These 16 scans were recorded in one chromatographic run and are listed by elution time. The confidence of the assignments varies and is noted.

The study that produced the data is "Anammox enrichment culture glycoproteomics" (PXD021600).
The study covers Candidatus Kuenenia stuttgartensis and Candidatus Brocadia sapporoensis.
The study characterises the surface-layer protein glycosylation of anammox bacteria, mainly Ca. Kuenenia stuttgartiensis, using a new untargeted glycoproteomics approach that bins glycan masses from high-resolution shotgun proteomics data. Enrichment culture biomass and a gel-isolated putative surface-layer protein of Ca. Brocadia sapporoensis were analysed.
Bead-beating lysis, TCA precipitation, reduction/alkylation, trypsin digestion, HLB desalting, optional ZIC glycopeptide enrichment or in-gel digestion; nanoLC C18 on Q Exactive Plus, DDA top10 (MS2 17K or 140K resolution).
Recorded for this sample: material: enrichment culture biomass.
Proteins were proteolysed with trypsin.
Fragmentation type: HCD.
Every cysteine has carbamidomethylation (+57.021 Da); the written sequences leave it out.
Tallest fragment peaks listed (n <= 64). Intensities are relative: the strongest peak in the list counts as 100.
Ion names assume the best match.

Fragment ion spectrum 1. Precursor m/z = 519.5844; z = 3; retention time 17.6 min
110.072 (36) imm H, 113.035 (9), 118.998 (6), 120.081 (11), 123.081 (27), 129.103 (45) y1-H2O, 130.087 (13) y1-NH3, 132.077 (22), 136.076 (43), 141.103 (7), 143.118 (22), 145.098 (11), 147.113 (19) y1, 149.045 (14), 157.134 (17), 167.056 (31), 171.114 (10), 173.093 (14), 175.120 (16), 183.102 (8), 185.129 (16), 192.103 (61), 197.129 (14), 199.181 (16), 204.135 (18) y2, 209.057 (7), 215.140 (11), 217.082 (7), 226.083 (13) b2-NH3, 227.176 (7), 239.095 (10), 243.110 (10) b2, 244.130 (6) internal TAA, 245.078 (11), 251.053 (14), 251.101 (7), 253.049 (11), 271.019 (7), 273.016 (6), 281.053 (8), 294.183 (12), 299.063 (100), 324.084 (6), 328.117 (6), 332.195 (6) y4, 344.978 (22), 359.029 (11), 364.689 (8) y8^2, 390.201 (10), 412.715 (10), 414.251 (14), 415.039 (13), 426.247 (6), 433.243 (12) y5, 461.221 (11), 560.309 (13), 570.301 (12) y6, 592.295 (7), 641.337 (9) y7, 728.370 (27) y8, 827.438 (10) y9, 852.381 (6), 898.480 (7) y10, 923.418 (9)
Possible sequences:
  NQDETAAVSAHTGAGK (prob. 0.99)
PTMs: none | Molecular formula: C62H101N21O26 | Intensity explained: 26% | Cleavages seen: 10 of 15 | Measured neutral mass: 1555.731 Da

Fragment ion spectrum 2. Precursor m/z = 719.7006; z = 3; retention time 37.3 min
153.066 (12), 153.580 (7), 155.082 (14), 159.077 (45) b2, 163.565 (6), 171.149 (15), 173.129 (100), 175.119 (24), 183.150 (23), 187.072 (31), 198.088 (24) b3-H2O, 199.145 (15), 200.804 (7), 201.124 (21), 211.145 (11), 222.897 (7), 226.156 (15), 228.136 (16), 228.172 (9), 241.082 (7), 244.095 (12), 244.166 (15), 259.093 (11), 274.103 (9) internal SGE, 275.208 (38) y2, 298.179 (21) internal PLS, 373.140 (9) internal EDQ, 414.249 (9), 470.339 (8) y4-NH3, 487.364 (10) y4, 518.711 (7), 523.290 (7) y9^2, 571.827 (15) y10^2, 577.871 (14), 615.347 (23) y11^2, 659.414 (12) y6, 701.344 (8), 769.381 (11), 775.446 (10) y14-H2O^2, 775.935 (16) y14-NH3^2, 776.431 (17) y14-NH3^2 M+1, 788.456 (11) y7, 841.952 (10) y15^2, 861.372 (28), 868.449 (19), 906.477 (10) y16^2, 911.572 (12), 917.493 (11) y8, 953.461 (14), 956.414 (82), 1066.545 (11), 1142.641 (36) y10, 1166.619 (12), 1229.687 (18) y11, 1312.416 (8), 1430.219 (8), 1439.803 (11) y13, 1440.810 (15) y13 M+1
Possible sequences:
  ASGEEDQPLSPKEEGDLVKK selected as M+1 (prob. 0.99)
PTMs: none | Molecular formula: C91H150N24O36 | Intensity explained: 38% | Cleavages seen: 12 of 19 | Measured neutral mass: 2156.080 Da (M+1 peak)

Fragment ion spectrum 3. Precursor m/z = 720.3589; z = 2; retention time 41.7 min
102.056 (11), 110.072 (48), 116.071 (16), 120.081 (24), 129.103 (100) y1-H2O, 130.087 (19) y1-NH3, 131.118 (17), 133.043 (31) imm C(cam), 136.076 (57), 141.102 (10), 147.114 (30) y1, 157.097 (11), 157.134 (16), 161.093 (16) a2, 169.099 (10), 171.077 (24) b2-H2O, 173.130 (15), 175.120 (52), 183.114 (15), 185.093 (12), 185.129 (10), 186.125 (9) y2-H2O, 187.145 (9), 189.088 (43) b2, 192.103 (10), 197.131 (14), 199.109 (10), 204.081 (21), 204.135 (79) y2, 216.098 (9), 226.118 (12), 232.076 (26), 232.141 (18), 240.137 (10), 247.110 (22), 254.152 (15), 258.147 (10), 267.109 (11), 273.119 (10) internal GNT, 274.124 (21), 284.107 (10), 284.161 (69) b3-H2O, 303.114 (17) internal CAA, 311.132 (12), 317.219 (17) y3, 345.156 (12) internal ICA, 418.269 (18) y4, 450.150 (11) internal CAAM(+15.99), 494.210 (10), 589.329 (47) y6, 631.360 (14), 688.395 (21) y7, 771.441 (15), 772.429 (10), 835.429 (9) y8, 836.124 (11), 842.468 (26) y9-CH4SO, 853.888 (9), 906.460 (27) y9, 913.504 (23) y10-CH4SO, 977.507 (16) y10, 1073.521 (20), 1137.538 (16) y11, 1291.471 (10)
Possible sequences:
  STICAAM(+15.99)VGNTIGK selected as M+1 (prob. 0.99)
PTMs: oxidation on M7 | Molecular formula: C58H103N17O21S2 | Intensity explained: 51% | Cleavages seen: 11 of 13 | Measured neutral mass: 1438.703 Da (M+1 peak)

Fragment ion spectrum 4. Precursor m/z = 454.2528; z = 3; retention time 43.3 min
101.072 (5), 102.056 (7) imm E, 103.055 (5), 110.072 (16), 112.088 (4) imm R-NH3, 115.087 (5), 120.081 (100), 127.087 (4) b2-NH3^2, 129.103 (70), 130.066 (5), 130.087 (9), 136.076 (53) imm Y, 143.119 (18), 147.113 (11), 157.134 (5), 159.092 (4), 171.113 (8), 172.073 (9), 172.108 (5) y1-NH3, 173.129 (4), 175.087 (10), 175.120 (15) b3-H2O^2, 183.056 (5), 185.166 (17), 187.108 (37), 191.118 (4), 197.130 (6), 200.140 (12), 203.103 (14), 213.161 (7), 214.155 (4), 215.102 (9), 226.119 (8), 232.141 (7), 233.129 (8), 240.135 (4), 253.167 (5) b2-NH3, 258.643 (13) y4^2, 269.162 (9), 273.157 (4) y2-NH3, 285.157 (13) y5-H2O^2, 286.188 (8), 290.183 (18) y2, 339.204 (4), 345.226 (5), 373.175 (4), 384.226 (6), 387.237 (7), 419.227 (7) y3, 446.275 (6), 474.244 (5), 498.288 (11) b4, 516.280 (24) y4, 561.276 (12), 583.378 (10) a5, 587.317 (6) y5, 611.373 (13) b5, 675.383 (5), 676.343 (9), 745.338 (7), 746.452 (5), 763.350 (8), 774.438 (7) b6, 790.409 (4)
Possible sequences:
  IRPMIYAPETR(+14.02) (prob. 0.55)
  IRPMIYAPE(+14.02)TR (prob. 0.20)
The fragments leave the site open.
Measured neutral mass: 1359.737 Da

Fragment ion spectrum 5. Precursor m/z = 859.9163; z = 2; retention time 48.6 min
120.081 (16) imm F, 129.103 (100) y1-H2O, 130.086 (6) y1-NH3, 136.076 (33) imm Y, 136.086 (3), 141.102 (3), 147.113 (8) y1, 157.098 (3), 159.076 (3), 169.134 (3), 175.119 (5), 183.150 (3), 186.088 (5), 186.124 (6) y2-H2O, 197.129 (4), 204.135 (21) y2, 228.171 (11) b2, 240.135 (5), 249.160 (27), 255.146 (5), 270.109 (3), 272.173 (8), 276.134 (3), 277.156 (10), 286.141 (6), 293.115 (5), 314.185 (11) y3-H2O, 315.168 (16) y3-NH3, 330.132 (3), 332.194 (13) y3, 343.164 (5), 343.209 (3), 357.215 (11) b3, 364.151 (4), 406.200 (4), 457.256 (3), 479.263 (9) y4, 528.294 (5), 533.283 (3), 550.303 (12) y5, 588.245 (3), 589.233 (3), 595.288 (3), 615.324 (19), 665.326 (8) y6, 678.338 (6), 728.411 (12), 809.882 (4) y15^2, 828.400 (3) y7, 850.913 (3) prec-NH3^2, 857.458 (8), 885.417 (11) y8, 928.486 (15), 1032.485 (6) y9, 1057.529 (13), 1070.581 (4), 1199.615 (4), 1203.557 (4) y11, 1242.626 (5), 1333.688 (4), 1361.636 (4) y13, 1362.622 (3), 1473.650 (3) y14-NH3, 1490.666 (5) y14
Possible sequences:
  VKEGTGNFGYDAFQGK selected as M+1 (prob. 0.99)
PTMs: none | Molecular formula: C77H112N20O25 | Intensity explained: 57% | Cleavages seen: 13 of 15 | Measured neutral mass: 1717.818 Da (M+1 peak)

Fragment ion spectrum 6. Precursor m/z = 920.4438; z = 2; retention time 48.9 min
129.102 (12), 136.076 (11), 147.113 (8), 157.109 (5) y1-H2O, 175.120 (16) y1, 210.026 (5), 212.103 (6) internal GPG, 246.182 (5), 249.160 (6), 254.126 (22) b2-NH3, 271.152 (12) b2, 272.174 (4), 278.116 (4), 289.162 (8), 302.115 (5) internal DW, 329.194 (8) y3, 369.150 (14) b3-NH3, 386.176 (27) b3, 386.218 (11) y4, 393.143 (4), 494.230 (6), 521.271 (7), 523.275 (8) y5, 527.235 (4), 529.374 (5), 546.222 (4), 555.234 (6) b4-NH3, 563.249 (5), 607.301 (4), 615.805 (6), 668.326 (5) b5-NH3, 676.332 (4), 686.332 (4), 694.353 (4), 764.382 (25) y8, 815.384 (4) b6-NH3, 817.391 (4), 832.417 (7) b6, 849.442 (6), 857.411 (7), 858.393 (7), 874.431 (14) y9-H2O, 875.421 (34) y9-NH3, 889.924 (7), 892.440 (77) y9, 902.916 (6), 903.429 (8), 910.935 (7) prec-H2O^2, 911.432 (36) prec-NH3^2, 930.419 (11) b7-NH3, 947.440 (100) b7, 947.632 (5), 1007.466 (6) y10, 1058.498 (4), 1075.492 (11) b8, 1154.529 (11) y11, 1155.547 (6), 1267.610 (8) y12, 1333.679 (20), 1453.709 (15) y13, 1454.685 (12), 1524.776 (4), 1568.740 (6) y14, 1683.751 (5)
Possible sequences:
  NRDWLFDQPGSHGPGR selected as M+1 (prob. 0.99)
PTMs: none | Molecular formula: C80H115N27O24 | Intensity explained: 70% | Cleavages seen: 11 of 15 | Measured neutral mass: 1838.873 Da (M+1 peak)

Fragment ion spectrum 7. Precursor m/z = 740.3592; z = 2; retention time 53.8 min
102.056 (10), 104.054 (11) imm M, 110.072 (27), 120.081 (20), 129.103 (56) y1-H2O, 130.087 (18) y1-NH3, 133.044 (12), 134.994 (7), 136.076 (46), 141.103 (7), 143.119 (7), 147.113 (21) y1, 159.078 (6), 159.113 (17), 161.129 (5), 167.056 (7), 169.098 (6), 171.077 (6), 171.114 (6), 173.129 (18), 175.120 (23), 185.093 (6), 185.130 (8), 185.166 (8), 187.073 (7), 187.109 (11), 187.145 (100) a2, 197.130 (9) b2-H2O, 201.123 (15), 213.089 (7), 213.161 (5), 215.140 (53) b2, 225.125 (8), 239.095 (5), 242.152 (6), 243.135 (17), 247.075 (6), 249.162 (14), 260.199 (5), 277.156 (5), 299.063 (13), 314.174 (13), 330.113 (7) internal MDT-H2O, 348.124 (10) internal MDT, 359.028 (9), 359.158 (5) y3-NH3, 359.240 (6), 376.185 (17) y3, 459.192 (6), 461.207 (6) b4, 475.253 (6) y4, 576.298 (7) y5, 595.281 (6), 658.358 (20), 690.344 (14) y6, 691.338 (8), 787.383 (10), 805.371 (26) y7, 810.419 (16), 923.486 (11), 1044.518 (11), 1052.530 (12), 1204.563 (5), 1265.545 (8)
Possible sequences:
  TLMDTIN(+0.98)NTVNDK (prob. 0.90)
  TLMDTINN(+0.98)TVNDK (prob. 0.10)
The fragments leave the site open.
PTMs: deamidation on N7 | Molecular formula: C60H102N16O25S | Intensity explained: 42% | Cleavages seen: 8 of 12 | Measured neutral mass: 1478.704 Da

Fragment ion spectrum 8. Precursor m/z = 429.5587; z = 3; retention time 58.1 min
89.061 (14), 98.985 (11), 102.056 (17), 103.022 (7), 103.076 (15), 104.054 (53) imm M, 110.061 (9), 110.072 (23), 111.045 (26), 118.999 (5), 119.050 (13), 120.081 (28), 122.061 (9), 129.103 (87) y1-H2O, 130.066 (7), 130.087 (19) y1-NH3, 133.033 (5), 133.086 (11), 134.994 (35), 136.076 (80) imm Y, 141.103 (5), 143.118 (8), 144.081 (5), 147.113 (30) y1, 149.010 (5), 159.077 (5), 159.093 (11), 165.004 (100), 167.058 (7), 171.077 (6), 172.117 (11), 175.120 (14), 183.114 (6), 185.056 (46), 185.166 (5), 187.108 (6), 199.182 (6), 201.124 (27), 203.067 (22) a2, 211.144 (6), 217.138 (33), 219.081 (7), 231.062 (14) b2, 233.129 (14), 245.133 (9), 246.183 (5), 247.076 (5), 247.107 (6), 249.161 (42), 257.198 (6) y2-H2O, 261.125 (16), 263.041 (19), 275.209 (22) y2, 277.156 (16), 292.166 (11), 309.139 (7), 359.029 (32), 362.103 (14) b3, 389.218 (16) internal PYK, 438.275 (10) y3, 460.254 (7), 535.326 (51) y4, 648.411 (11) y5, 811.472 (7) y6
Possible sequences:
  DDMLYLPYKK selected as M+1 (prob. 0.99)
PTMs: none | Molecular formula: C60H92N12O17S | Intensity explained: 37% | Cleavages seen: 8 of 9 | Measured neutral mass: 1285.654 Da (M+1 peak)

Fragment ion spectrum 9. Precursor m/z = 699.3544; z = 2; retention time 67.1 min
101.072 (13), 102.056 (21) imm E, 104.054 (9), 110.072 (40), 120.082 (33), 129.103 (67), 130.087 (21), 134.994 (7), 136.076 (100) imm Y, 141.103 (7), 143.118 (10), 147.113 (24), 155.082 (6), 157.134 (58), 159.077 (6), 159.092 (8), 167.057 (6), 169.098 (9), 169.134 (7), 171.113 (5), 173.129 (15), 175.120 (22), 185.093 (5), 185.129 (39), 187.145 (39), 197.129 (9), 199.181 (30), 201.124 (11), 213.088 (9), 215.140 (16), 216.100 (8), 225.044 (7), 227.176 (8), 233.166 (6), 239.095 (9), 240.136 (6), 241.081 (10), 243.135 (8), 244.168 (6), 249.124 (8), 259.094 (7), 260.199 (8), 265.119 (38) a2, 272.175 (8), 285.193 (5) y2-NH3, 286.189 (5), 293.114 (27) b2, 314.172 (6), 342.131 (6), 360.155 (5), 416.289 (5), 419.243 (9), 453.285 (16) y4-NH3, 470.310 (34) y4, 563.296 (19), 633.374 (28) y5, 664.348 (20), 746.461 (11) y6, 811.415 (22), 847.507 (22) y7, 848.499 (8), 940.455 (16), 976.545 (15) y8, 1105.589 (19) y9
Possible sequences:
  YEEETLYPALR(+14.02) (prob. 0.30)
Measured neutral mass: 1396.694 Da

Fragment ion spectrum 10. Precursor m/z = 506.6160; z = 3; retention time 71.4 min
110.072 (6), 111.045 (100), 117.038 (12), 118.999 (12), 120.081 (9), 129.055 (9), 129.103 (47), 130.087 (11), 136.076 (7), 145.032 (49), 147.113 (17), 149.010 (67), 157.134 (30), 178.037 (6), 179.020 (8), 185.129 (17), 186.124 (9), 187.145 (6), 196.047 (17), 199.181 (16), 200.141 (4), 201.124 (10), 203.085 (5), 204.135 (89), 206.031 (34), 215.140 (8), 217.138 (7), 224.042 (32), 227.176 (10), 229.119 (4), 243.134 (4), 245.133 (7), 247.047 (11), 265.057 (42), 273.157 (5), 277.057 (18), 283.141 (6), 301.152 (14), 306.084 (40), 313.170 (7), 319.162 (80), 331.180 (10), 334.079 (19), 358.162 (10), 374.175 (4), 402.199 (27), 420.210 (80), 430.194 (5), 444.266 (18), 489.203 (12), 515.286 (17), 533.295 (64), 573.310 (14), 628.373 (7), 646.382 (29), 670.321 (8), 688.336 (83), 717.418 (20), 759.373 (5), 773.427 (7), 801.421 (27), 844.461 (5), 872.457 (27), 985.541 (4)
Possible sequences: none found
Measured neutral mass: 1516.826 Da

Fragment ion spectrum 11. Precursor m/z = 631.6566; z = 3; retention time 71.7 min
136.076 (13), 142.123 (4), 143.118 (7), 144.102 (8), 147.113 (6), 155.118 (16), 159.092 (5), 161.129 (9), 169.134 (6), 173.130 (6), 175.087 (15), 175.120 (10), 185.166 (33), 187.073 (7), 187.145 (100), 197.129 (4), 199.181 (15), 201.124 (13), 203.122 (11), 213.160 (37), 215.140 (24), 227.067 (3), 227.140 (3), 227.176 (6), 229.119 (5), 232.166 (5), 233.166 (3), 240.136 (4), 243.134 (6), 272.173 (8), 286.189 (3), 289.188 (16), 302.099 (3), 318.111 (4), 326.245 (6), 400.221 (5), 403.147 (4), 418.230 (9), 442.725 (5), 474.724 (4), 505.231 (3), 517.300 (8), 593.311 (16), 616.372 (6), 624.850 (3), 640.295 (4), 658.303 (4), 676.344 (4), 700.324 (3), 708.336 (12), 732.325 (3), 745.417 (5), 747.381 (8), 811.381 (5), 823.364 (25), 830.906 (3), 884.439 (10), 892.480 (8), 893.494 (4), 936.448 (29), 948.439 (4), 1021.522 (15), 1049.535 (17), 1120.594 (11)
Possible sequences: none found
Measured neutral mass: 1891.948 Da

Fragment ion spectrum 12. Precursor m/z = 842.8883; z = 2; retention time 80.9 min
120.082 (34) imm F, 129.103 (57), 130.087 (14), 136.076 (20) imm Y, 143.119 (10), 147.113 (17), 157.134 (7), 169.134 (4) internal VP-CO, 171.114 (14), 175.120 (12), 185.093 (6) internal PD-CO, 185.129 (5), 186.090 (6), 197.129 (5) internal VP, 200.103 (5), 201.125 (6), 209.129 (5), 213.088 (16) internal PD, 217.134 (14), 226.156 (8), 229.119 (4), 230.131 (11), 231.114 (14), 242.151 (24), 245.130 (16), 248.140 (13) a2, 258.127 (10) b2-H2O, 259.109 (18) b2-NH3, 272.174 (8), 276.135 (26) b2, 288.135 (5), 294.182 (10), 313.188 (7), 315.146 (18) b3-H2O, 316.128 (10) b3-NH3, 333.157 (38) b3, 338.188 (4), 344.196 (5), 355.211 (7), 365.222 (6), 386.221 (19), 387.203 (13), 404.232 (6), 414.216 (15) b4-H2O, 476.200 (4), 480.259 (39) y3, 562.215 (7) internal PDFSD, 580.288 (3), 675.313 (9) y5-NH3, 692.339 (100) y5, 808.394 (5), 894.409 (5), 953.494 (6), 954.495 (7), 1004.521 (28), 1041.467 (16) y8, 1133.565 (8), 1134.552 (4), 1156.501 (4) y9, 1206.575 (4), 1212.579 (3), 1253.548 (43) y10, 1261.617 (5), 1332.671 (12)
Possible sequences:
  QFGVPDFSDPDYQR(+14.02) (prob. 0.20)
  QFGVPDFSDPD(+14.02)YQR (prob. 0.15)
The fragments leave the site open.
Measured neutral mass: 1683.762 Da

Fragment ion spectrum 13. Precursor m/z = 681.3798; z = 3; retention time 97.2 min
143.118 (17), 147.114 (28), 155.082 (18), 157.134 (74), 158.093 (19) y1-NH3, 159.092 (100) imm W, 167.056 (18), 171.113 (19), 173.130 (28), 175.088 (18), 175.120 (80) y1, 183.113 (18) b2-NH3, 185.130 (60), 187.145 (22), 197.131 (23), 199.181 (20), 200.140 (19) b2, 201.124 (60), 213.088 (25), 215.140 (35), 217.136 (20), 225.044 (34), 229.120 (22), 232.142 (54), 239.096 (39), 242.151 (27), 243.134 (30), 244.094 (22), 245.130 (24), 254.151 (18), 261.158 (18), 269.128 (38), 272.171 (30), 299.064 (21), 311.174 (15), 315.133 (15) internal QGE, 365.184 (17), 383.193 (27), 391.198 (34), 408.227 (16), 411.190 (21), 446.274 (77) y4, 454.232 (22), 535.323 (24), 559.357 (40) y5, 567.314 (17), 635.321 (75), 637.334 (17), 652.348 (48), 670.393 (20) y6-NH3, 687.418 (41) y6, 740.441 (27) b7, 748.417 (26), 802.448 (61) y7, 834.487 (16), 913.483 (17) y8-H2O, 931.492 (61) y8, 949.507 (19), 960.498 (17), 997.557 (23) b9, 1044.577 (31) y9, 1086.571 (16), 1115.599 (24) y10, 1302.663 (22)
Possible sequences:
  AKLQGEIWALEDQLSLAR selected as M+1 (prob. 0.99)
PTMs: none | Molecular formula: C91H149N25O28 | Intensity explained: 34% | Cleavages seen: 10 of 17 | Measured neutral mass: 2041.118 Da (M+1 peak)

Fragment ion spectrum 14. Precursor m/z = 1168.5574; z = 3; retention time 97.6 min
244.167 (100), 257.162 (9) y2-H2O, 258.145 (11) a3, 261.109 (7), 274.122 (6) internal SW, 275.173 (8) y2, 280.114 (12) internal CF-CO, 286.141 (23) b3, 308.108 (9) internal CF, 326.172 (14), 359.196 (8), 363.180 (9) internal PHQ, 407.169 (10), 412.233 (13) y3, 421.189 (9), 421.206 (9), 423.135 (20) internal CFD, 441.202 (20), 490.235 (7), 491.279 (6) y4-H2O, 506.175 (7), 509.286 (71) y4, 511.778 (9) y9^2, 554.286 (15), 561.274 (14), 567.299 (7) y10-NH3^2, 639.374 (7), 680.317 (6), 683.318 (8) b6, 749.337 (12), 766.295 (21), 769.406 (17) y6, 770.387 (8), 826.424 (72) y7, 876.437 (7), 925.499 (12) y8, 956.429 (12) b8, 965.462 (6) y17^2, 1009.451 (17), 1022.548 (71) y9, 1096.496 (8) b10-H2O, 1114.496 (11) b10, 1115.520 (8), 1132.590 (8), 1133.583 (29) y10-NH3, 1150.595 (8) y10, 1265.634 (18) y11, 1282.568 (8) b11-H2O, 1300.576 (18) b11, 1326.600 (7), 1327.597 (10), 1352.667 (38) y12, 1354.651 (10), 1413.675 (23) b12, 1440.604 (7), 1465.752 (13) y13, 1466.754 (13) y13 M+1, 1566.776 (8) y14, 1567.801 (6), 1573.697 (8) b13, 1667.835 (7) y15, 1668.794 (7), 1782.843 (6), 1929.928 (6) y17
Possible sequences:
  VEGYPHSWGTWICFDTTLSDQPVGPYPHQK selected as M+1 (prob. 0.99)
PTMs: only the fixed ones | Molecular formula: C161H224N40O47S | Intensity explained: 63% | Cleavages seen: 20 of 29 | Measured neutral mass: 3502.650 Da (M+1 peak)

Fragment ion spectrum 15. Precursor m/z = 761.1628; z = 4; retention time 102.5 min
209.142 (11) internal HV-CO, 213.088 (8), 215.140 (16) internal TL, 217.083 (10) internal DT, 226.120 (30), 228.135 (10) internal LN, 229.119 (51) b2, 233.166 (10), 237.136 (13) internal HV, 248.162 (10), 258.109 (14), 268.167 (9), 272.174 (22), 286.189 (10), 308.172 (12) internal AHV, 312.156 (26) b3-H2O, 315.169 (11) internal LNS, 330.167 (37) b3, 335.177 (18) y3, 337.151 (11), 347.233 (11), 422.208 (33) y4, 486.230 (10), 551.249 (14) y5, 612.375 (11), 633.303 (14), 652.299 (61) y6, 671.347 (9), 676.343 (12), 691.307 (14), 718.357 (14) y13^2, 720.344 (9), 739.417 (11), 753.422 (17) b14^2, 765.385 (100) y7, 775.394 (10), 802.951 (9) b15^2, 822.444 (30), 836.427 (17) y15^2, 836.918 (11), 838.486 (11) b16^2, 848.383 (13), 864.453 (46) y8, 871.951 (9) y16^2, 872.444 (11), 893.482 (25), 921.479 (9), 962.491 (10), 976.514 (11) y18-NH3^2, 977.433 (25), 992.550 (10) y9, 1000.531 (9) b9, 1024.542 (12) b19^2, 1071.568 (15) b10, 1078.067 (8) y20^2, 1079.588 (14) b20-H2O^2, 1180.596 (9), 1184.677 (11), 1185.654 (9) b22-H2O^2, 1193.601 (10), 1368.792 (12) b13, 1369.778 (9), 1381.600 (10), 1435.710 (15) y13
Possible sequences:
  LDTLNSLKDALLAHVAEENKVITESMGK selected as M+2 (prob. 0.99)
PTMs: none | Molecular formula: C131H223N35O45S | Intensity explained: 61% | Cleavages seen: 17 of 27 | Measured neutral mass: 3040.622 Da (M+2 peak)

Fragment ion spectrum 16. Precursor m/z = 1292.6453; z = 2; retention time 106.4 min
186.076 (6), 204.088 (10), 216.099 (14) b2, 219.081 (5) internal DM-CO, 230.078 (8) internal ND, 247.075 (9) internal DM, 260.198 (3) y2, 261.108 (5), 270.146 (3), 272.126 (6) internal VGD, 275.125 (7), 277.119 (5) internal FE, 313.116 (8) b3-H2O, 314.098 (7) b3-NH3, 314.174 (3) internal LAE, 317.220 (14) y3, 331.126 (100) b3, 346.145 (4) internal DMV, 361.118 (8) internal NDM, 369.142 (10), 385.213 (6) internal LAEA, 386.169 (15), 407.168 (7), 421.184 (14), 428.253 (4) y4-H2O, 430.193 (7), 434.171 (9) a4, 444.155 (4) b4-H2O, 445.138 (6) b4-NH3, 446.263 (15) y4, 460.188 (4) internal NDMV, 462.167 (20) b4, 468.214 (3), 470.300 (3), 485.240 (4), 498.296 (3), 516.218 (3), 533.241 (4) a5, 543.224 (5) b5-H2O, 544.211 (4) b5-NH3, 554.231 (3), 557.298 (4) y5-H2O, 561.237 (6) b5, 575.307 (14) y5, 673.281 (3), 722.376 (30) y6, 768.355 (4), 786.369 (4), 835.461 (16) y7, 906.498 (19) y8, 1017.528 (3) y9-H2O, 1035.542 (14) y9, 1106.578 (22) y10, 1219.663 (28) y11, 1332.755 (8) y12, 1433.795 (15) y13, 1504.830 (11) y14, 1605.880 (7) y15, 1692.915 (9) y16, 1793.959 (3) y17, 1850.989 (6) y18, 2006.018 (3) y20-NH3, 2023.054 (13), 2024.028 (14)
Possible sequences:
  TNDMVGDGTSTATILAEAIFEEGLK selected as M+1 (prob. 0.80)
  TNDMVGDGTSTATLLAEAIFEEGLK selected as M+1 (prob. 0.05)
The I/L forms fit the peaks equally well.
Measured neutral mass: 2583.276 Da (M+1 peak)